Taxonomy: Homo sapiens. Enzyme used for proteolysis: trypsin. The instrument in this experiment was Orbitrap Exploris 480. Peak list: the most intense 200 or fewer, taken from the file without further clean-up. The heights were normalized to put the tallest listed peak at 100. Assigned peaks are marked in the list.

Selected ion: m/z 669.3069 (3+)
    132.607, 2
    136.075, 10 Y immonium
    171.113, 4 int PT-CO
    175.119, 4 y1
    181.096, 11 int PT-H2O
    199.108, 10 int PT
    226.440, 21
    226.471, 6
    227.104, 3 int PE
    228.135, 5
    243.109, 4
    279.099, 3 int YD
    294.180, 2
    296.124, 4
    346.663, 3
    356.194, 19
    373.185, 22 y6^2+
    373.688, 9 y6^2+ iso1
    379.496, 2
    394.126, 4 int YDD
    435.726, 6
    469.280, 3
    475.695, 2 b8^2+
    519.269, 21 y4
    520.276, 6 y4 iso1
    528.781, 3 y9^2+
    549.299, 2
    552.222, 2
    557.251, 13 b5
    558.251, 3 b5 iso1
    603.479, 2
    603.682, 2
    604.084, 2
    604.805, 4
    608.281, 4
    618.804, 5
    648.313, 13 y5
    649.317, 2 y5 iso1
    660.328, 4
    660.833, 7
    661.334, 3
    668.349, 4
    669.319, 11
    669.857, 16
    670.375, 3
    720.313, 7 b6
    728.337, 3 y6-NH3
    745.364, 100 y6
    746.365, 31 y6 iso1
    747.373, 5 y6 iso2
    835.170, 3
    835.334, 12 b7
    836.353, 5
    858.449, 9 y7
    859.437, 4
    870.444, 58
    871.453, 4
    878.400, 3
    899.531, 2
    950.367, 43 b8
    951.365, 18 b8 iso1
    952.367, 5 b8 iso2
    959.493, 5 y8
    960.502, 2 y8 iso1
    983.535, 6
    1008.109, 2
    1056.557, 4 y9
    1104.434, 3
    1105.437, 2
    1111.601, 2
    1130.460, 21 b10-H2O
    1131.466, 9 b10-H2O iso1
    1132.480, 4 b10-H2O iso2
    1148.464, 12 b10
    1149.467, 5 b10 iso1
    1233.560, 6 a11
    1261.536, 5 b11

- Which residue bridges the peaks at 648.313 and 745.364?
  The interval measures 97.051 and matches proline (P), residue mass 97.053.

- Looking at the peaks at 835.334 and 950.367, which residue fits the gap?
  That is a gap of 115.033, so it matches aspartate (D) (residue mass 115.027).

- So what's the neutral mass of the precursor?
  Subtract 1.00728 from the m/z and multiply the result by 3: 2004.899 Da.

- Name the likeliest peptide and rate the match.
    DRGPMYDDPTLPEGWTR | 99%

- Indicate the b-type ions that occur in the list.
  b5, b6, b7, b8, b10 and b11.

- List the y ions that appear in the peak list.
  y1, y4, y5, y6, y7, y8 and y9.

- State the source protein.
  Methyl-CpG-binding protein 2 (MECP2, P51608), residues 90 to 106.

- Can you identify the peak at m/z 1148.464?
  The m/z 1148.464 peak is b10, meaning the first 10 residues (DRGPMYDDPT), charge 1+.